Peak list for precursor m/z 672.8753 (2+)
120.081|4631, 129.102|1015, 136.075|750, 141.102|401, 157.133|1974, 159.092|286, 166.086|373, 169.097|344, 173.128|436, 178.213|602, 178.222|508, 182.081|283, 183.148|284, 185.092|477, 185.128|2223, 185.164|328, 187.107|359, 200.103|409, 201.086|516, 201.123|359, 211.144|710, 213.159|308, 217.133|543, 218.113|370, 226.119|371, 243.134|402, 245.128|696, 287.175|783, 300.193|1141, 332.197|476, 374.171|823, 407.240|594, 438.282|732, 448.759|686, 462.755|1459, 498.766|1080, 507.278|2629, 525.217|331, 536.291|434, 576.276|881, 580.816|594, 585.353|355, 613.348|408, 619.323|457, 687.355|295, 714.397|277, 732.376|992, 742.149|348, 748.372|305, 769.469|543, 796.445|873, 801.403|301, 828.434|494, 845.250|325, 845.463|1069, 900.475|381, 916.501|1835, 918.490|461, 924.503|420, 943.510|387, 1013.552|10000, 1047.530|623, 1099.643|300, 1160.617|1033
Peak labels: 1013.552 y10 | 120.081 imm(F) | 507.278 y10(2+) | 185.128 b2 | 157.133 a2 | 916.501 y9 | 498.766 y10-NH3(2+) | 845.463 y8 | 1160.617 y11 | 732.376 y7 | 576.276 y6 | 438.282 internal PALR | 245.128 internal FP | 580.816 y11(2+) | 217.133 internal FP-CO | 769.469 b7 | 201.086 y2-NH3 | 828.434 y8-NH3 | 332.197 b3 | 200.103 y2-H2O | 141.102 internal PA-CO | 218.113 y2 | 169.097 internal PA
Proposed peptide: ALFPALRPGGFQA
Reliability: very strong, 99%
Also possible: none in contention
Elemental formula: C64H97N17O15
Precursor error: +0.8 ppm
Cleavages seen: 7 of 12
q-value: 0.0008
Protein match: Sequestosome-1 (SQSTM1, Q13501)
Position in protein: 53-65
Taxon: Homo sapiens
Measured neutral mass: 1343.736 Da
Stretches of unproven order: A1-L2, P8-F11, Q12-A13

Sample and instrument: Sample: Homo sapiens. Conditions of this sample: extract: HLA-I bound peptides (immunoprecipitation). Take into account that no protease digestion was applied to these peptides. Acquisition: HCD on Orbitrap Fusion Lumos.